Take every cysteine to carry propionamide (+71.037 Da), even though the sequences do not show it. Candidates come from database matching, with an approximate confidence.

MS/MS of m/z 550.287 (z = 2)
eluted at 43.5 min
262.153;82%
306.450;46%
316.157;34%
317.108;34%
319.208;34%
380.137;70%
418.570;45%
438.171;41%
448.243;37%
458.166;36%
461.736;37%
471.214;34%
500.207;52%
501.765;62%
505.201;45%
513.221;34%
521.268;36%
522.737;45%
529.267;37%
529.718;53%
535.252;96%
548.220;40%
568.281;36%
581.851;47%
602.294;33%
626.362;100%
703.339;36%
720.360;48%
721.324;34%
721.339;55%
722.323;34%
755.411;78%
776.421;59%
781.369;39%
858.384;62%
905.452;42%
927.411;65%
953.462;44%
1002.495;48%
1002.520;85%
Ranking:
#1 PPEQSLETAK (confidence 99%)
PTMs: none
Monoisotopic mass: 1098.5557 Da
Matched intensity: 19%
Specificity: one end was not made by the enzyme
Residues the ladder does not order: Q4-L6, T8-A9
Annotation:
262.153;82% unassigned
306.450;46% unassigned
316.157;34% unassigned
317.108;34% unassigned
319.208;34% unassigned
380.137;70% unassigned
418.570;45% unassigned
438.171;41% unassigned
448.243;37% y_4
458.166;36% unassigned
461.736;37% unassigned
471.214;34% unassigned
500.207;52% unassigned
501.765;62% y_9 2+
505.201;45% unassigned
513.221;34% unassigned
521.268;36% unassigned
522.737;45% unassigned
529.267;37% unassigned
529.718;53% unassigned
535.252;96% unassigned
548.220;40% unassigned
568.281;36% unassigned
581.851;47% unassigned
602.294;33% unassigned
626.362;100% unassigned
703.339;36% unassigned
720.360;48% unassigned
721.324;34% unassigned
721.339;55% unassigned
722.323;34% unassigned
755.411;78% unassigned
776.421;59% y_7
781.369;39% b_7
858.384;62% unassigned
905.452;42% y_8
927.411;65% unassigned
953.462;44% b_9
1002.495;48% unassigned
1002.520;85% y_9

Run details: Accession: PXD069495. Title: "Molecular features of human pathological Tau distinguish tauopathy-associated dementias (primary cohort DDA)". The origin of the sample is Homo sapiens. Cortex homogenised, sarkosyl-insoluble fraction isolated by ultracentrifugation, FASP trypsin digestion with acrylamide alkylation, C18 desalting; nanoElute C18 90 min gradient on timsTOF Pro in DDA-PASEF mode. Peptides were produced with trypsin as the protease. Run on timsTOF Pro.